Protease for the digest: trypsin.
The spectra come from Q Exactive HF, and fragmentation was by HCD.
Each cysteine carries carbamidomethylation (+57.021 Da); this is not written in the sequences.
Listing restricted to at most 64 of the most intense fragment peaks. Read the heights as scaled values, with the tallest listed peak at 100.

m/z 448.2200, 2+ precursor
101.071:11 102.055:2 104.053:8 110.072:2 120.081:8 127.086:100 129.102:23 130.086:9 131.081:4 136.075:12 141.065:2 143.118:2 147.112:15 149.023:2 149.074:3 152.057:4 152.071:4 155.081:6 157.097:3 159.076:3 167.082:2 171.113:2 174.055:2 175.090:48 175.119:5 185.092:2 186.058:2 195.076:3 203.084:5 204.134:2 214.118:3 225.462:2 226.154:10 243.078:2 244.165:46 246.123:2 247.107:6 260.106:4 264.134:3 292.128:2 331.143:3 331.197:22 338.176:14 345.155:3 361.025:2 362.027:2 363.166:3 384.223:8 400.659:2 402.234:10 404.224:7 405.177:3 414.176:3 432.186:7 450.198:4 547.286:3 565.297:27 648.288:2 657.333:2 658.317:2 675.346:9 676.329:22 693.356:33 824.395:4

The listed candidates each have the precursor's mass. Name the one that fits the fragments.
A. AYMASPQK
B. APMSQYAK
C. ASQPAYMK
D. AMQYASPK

The peptide is AMQYASPK (D). b and y ions matched to peaks: 2 for A, 2 for B, 3 for C and 9 for D.

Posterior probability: 0.99
Ions assigned: 101.071 is Imm-Q | 104.053 is Imm-M | 129.102 is y1-H2O | 130.086 is y1-NH3 | 131.081 is int(AS-CO) | 136.075 is Imm-Y | 141.065 is int(AS-H2O) | 147.112 is y1 | 157.097 is int(SP-CO) | 159.076 is int(AS) | 167.082 is int(SP-H2O) | 175.090 is a2 | 185.092 is int(SP) | 203.084 is b2 | 226.154 is y2-H2O | 244.165 is y2 | 260.106 is int(MQ) | 264.134 is int(QY-CO) | 292.128 is int(QY) | 331.143 is b3 | 331.197 is y3 | 338.176 is y6-H2O++ | 363.166 is int(QYA) | 384.223 is y4-H2O | 402.234 is y4 | 450.198 is int(QYAS) | 547.286 is y5-H2O | 565.297 is y5 | 675.346 is y6-H2O | 676.329 is y6-NH3 | 693.356 is y6 | 824.395 is y7